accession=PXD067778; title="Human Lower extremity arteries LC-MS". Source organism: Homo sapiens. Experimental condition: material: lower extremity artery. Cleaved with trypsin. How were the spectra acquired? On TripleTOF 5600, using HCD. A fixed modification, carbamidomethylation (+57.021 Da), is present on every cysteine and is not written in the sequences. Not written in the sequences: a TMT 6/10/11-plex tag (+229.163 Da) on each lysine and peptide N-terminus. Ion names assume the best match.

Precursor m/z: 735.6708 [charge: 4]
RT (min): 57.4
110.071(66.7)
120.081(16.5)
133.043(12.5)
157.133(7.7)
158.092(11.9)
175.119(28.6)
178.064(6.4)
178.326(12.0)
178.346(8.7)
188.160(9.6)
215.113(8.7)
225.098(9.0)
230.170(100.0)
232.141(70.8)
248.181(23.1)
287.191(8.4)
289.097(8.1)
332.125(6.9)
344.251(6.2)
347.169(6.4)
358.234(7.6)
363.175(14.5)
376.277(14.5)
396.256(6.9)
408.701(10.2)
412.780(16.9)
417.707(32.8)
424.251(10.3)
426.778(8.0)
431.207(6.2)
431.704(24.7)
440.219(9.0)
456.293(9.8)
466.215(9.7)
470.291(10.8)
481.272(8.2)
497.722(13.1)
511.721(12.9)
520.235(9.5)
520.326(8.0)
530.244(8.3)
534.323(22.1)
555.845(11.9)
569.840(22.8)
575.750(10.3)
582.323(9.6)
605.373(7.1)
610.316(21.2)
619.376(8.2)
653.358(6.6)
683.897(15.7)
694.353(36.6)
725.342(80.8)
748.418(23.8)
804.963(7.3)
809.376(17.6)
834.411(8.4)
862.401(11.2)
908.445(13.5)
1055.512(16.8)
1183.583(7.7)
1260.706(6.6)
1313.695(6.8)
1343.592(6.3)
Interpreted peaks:
175.119 y1
1260.706 y8
358.234 b1
426.778 b3++
470.291 b4++
534.323 b5++
569.840 b6++
619.376 b7++
683.897 b8++
748.418 b9++
804.963 b10++
158.092 y1-NH3
110.071 imm H
230.170 intact tag
Proposed peptides:
* QKHSQAVEELAEQLEQTKR - 0.99
Calculated monoisotopic mass: 2938.6445 Da; Backbone bonds with an ion: 11 of 18; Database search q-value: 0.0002; Source protein: Myosin-9 (MYH9, P35579); Observed mass: 2938.654 Da